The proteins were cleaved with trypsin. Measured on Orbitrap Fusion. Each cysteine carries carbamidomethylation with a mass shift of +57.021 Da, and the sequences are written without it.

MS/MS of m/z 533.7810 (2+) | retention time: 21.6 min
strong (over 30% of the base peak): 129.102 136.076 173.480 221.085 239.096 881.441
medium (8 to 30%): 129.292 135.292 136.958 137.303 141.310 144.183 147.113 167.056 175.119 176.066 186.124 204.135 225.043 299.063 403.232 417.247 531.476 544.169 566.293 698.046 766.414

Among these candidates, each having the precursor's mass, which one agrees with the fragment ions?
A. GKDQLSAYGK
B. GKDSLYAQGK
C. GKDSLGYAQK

Choose B, GKDSLYAQGK. b and y ions that find a matching peak: 5 for A, 7 for B and 5 for C.

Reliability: 99%
What each peak is:
mz,ion
129.102,y1-H2O
136.076,immonium Y
147.113,y1
186.124,b2
204.135,y2
403.232,y4
566.293,y5
766.414,y7
881.441,y8